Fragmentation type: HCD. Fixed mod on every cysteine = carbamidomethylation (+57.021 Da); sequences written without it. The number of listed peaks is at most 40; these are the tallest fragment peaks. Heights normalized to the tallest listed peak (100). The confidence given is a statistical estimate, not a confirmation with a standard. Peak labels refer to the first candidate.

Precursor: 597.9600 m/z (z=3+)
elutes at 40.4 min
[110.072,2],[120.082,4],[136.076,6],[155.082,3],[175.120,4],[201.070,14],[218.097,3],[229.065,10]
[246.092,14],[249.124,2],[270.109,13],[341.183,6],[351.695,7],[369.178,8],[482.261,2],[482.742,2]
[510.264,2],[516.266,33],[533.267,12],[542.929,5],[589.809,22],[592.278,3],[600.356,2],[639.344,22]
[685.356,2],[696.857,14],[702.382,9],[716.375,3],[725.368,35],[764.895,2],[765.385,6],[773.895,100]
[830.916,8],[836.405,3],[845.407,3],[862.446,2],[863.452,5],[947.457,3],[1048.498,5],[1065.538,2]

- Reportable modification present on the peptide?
  Yes, the peptide is modified: deamidation on N11.

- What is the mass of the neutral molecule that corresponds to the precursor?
  1790.858 Da, calculated as (m/z − 1.00728) × 3.

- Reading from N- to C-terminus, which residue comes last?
  L/I (leucine or isoleucine).

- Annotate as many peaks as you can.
  imm F 120.082 | int PG 155.082 | a2 218.097 | b2-NH3 229.065 | b2 246.092 | int TF 249.124 | y5²⁺ 351.695 | int PGDVI 482.261 | y7²⁺ 482.742 | y13³⁺ 516.266 | y8²⁺ 533.267 | y9²⁺ 589.809 | precursor-NH3³⁺ 592.278 | y10²⁺ 639.344 | y5-NH3 685.356 | y11²⁺ 696.857 | y5 702.382 | y12²⁺ 725.368 | y13-H2O²⁺ 764.895 | y13-NH3²⁺ 765.385 | y13²⁺ 773.895 | y14²⁺ 830.916 | y7-NH3 947.457 | y8-NH3 1048.498 | y8 1065.538

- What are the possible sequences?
  MNPGDVITFDN[Deamidated]WRLL
Reliability: 0.90